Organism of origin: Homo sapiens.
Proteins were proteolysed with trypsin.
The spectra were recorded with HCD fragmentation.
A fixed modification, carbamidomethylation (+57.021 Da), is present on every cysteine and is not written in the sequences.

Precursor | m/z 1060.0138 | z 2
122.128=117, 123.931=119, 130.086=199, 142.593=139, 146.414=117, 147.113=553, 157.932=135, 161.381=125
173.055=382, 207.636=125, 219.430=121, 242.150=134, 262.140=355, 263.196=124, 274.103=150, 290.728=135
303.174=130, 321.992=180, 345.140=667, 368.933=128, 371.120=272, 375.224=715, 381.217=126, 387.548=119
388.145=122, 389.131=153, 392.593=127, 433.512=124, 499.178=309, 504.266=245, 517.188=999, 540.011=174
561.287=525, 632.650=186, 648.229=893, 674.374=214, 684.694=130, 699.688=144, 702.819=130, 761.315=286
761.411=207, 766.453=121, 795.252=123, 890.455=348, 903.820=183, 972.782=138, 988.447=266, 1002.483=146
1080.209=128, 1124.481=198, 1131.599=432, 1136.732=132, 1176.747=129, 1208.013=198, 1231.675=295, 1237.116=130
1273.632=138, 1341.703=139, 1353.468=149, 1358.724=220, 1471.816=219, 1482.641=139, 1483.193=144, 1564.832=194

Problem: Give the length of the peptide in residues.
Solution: 18 amino acid residues.

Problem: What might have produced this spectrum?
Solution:
1. [Carbamyl]-ETDQMLQVLQESLGELDK (99%)

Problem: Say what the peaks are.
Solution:
y1+ 147.113
y2+ 262.140
y3+ 375.224
y4+ 504.266
y5+ 561.287
y6+ 674.374
y7+ 761.411
y8+ 890.455
y10+ 1131.599
y12+ 1358.724
y13+ 1471.816
b1+ 173.055
b2+ 274.103
b3+ 389.131
b4+ 517.188
b5+ 648.229
b6+ 761.315
b8+ 988.447
y1-NH3+ 130.086
y12-NH3+ 1341.703
b3-H2O+ 371.120
b4-H2O+ 499.178
internal-LQ 242.150
internal-TDQ 345.140

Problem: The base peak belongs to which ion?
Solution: At m/z 517.188: b4+, corresponding to the first 4 residues (ETDQ), charge 1+.

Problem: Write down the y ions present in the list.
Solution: y1, y2, y3, y4, y5, y6, y7, y8, y10, y12 and y13.

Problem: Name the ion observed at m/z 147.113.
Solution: Peak m/z 147.113 -> y1+: the last residue (K), charge 1+.